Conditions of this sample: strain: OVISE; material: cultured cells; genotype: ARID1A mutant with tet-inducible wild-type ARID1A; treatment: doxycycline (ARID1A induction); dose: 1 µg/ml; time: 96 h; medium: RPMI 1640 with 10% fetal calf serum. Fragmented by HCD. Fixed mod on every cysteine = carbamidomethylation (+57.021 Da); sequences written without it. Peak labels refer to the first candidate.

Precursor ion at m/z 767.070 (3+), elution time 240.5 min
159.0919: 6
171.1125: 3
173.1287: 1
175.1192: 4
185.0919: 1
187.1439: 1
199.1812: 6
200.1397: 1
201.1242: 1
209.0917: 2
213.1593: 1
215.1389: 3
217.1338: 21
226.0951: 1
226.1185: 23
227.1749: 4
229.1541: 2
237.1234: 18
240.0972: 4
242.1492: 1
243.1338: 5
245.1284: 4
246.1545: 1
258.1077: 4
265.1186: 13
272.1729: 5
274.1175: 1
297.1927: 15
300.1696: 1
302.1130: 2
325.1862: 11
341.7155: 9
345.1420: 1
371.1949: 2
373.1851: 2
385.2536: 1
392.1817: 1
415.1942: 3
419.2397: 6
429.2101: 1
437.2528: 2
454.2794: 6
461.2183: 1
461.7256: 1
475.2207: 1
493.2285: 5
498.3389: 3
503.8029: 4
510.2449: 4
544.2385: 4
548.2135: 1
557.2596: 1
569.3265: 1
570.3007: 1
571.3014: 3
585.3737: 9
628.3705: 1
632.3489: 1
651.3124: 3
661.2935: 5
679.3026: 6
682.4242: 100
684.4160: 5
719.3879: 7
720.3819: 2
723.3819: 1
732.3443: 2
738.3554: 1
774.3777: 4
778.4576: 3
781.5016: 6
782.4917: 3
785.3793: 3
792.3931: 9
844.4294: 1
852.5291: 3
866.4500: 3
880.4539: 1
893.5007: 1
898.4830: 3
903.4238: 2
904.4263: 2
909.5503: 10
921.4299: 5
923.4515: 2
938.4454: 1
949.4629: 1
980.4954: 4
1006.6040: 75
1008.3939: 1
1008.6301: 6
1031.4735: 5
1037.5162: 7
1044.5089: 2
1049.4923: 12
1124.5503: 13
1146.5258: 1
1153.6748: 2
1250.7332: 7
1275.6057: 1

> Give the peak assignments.
229.15 (y2 +PL), 385.25 (y3 +R), 498.34 (y4 +L), 585.37 (y5 +S), 682.42 (y6 +P), 341.72 (y6^2), 781.50 (y7 +V), 852.53 (y8 +A), 909.55 (y9 +G), 1006.60 (y10 +P), 503.80 (y10^2), 1153.67 (y11 +F), 1250.73 (y12 +P), 265.12 (b2 +TY), 493.23 (b4 +LD), 679.30 (b5 +W), 792.39 (b6 +L), 921.43 (b7 +E), 1049.49 (b8 +Q), 475.22 (b4-H2O), 661.29 (b5-H2O), 774.38 (b6-H2O), 903.42 (b7-H2O), 1031.47 (b8-H2O), 1275.61 (b10-H2O), 237.12 (a2), 651.31 (a5), 171.11 (internal AV), 173.13 (internal SL-CO), 185.09 (internal PS), 201.12 (internal SL), 215.14 (internal LE-CO), 217.13 (internal PF-CO), 226.12 (internal QP), 240.10 (internal EQ-H2O), 243.13 (internal LE), 245.13 (internal PF), 258.11 (internal EQ), 272.17 (internal WL-CO), 274.12 (internal DW-CO), 300.17 (internal WL), 302.11 (internal DW), 325.19 (internal PGAV), 371.19 (internal LEQ), 373.19 (internal QPF), 392.18 (internal YLD), 415.19 (internal LDW), 429.21 (internal WLE), 454.28 (internal PSLR), 544.24 (internal DWLE), 159.09 (immonium W), 904.43 (b7-H2O+i)

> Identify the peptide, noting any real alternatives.
TYLDWLEQPFPGAVPSLRPL
Estimated confidence: very high

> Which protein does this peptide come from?
Membrane-bound acylglycerophosphatidylinositol O-acyltransferase MBOAT7 (MBOAT7, Q96N66), residues 172 to 191.

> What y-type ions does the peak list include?
y2, y3, y4, y5, y6, y7, y8, y9, y10, y11 and y12.

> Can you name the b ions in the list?
b2, b4, b5, b6, b7 and b8.

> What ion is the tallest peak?
m/z 682.4242 is labelled y6, which refers to the last 6 residues (PSLRPL), charge 1+.